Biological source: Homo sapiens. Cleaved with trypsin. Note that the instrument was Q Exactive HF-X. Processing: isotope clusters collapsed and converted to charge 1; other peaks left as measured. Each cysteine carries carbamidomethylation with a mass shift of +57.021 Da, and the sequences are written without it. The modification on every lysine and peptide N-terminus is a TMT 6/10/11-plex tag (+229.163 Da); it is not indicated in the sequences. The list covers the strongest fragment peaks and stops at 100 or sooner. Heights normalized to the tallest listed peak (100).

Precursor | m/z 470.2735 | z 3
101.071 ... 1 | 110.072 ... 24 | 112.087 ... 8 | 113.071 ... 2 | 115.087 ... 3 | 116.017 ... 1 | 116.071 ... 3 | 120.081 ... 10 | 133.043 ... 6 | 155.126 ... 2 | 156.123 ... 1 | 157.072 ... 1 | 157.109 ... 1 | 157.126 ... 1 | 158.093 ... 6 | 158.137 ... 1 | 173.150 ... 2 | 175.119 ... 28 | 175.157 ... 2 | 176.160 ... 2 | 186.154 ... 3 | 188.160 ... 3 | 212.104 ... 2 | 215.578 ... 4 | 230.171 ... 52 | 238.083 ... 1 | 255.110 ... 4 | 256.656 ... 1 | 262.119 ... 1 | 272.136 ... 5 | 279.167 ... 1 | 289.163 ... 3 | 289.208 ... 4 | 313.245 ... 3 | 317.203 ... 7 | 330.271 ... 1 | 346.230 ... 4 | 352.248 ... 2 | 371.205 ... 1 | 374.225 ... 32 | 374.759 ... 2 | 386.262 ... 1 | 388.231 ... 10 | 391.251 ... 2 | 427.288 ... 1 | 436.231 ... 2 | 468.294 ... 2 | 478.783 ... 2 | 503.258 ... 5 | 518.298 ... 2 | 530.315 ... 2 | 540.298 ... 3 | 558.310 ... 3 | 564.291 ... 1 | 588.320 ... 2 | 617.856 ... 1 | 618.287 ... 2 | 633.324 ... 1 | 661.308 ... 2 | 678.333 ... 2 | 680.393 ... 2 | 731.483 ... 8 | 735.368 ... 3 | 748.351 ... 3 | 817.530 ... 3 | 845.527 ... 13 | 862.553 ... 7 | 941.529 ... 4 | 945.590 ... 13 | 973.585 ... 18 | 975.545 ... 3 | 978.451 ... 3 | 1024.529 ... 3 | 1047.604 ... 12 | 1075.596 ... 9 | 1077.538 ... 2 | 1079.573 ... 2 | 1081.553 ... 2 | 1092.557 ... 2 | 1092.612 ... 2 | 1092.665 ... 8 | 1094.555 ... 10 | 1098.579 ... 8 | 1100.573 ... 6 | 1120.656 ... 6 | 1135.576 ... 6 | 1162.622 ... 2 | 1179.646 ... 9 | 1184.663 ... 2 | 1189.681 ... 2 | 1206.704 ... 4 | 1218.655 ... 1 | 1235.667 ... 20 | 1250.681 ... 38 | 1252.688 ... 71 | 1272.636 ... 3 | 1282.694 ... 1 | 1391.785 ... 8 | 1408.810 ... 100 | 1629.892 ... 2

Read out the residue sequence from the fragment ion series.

The neutral mass calculated from the precursor m/z 470.2735 and charge 3+ is 1407.799 Da.

y series, reading in from the C-terminus, initial value water plus a proton (19.018):
y1 175.119: +156.101 = R
y2 289.163: +114.044 = N
y3 436.231: +147.068 = F
y4 564.291: +128.060 = Q
y5 678.333: +114.042 = N
y7 1092.612: +414.279 = a gap that could be G + K(+229.16)
MH+ - last y ion: 316.19 = S with the terminal +229.16

The b ions, taken from the N-terminus, build up from a proton (1.007):
b1 317.203: +316.196 = S with the terminal +229.16
b2 374.225: +57.022 = G
b3 731.483: +357.258 = K(+229.16)
b4 845.527: +114.044 = N
b5 973.585: +128.058 = Q
b6 1120.656: +147.071 = F
MH+ minus water minus the last b ion: 270.14 = a gap that could be N + R

The spectrum is assigned to SGKNQFNR, calculated mass 1407.799 Da.

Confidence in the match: 0.99
Fragment annotation: 101.071 (Imm-Q); 112.087 (Imm-R-17); 120.081 (Imm-F); 157.109 (y1-18); 158.093 (y1-17); 175.119 (y1); 230.171 (intact tag); 272.136 (y2-17); 289.163 (y2); 289.208 (a1); 317.203 (b1); 346.230 (a2); 374.225 (b2); 436.231 (y3); 478.783 (b5-17(2+)); 518.298 (y6(2+)); 564.291 (y4); 617.856 (b7(2+)); 661.308 (y5-17); 678.333 (y5); 731.483 (b3); 817.530 (a4); 845.527 (b4); 945.590 (a5); 973.585 (b5); 1075.596 (y7-17); 1092.612 (y7); 1092.665 (a6); 1120.656 (b6); 1408.810 (precursor)